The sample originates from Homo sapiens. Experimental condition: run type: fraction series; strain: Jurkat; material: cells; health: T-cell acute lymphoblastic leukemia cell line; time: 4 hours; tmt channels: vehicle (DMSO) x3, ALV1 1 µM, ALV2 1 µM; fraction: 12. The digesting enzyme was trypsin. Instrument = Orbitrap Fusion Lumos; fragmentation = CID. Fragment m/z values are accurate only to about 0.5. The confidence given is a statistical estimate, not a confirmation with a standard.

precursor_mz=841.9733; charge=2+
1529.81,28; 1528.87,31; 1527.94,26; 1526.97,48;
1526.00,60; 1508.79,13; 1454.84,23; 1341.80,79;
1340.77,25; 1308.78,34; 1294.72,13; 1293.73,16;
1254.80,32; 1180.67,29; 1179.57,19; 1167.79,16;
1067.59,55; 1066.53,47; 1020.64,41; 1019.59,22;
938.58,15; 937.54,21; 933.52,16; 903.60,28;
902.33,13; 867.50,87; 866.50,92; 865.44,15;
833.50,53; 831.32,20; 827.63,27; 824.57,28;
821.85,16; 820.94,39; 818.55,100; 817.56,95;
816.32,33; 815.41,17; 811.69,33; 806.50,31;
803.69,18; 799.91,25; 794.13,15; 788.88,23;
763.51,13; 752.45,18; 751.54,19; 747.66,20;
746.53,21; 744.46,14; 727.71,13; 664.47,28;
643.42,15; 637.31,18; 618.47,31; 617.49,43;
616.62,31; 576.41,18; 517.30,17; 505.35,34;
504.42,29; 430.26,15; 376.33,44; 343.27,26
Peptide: [TMT6plex]-LSSFSDAEIQK[TMT6plex] (99%)
Modified residues: a TMT 6/10/11-plex tag on the N-terminus and a TMT 6/10/11-plex tag on K11 | Formula: C69[13C]8H125N15[15N]2O24 | Precursor error: +1.7 ppm | Intensity explained: 29% | Backbone bonds with an ion: 10 of 10 | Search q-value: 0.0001 | Source protein: Carbohydrate sulfotransferase 10 (CHST10, O43529) | Protein positions: 167-177 | Measured neutral mass: 1681.932 Da
Assigned peaks: b1 = 343.27, y1 = 376.33, b2 = 430.26, y2 = 504.42, b3 = 517.30, y3 = 617.49, b4 = 664.47, y4 = 746.53, b5 = 751.54, y5 = 817.56, b6 = 866.50, b7 = 937.54, b7 13C = 938.58, y7 = 1019.59, b8 = 1066.53, b9 = 1179.57, y10 = 1340.77